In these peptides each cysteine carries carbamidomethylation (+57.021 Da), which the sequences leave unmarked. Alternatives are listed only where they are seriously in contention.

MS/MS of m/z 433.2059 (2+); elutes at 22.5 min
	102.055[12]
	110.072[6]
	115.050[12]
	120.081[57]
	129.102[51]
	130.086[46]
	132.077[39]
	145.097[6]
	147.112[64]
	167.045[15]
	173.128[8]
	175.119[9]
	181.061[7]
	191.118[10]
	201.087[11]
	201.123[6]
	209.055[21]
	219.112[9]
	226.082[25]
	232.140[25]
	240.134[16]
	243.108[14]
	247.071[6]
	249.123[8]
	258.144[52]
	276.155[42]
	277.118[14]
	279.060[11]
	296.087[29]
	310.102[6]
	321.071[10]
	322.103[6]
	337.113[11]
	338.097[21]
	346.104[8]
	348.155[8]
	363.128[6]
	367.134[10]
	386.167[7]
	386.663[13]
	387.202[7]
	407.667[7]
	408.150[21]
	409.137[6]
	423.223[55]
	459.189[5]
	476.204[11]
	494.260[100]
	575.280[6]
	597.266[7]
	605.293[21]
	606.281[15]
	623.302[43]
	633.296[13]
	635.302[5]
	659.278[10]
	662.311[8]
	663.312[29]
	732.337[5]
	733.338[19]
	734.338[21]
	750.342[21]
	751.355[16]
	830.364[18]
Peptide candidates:
- NQEAFEK	firm
Modified residues: none
Elemental formula: C37H56N10O14
Monoisotopic mass: 864.3977 Da
Share of listed intensity explained: 57%
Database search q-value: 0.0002
Source protein: Obscurin (Obscn, A2AAJ9)
Precursor neutral mass: 864.397 Da
Order taken from the database: none
Annotated peaks: 102.055 [imm(E)], 120.081 [imm(F)], 129.102 [y1-18], 130.086 [y1-17], 147.112 [y1], 191.118 [internal AF-28], 201.087 [internal EA], 219.112 [internal AF], 226.082 [b2-17], 243.108 [b2], 249.123 [internal FE-28], 258.144 [y2-18], 276.155 [y2], 277.118 [internal FE], 348.155 [internal EAF], 423.223 [y3], 494.260 [y4], 605.293 [y5-18], 606.281 [y5-17], 623.302 [y5], 734.338 [y6-17], 751.355 [y6]

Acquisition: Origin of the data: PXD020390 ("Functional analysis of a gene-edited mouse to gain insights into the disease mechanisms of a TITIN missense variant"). This sample is of Mus musculus origin. The sample: material: heart. Digestion enzyme: trypsin. Measurements were performed with Q Exactive as the instrument.